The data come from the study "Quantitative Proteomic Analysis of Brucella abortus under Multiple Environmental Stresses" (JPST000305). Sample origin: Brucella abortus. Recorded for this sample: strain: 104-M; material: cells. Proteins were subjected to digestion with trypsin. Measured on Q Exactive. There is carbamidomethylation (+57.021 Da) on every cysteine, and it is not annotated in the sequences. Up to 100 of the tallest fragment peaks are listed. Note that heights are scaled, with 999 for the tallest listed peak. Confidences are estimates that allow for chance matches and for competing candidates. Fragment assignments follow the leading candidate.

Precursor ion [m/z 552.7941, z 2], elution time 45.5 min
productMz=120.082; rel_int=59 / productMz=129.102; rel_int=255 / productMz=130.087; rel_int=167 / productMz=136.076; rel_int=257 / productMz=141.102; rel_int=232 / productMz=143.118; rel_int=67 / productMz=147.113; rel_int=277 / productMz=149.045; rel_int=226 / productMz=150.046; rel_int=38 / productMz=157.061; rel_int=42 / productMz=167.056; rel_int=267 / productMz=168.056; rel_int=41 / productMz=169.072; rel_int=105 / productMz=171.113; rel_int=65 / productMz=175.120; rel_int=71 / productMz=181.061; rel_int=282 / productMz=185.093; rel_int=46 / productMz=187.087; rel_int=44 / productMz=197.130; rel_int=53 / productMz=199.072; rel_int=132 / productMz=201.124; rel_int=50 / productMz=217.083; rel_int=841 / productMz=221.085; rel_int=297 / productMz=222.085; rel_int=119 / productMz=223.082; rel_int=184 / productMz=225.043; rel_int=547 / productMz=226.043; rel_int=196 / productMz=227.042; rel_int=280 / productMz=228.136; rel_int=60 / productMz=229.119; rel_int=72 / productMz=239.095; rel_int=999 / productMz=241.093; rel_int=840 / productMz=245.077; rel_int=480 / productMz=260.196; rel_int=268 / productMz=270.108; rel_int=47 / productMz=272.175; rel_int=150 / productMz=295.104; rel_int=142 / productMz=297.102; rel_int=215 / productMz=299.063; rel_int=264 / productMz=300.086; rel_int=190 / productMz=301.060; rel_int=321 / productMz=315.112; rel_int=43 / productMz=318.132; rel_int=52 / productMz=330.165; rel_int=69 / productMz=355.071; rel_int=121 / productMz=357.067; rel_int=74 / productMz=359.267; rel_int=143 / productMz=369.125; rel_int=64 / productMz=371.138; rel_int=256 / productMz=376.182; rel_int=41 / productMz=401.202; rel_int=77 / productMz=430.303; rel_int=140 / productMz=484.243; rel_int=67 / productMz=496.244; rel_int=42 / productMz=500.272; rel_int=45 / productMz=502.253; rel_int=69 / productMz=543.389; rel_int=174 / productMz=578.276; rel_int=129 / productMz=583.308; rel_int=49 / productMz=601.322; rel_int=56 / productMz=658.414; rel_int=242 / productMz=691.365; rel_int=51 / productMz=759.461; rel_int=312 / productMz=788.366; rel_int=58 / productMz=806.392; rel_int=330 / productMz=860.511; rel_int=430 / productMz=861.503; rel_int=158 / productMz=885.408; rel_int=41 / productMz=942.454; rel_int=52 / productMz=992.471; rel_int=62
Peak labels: 147.113 = y1, 260.196 = y2, 359.267 = y3, 430.303 = y4, 543.389 = y5, 658.414 = y6, 759.461 = y7, 860.511 = y8, 245.077 = b2, 129.102 = y1-H2O, 130.087 = y1-NH3, 217.083 = a2, 318.132 = a3, 330.165 = int(TDL), 401.202 = int(TDLA)
Interpretation: DETTDLAVLK
Certainty: firm
Mods: none | Elemental formula: C47H81N11O19 | Explained intensity: 31% | Species: Brucella abortus | Order not fixed by the main ion series: D1-E2
Looks chimeric with: LWDITTNDK [z=2] - 376.182 = y3, 578.276 = y5, 691.365 = y6, 806.392 = y7, 992.471 = y8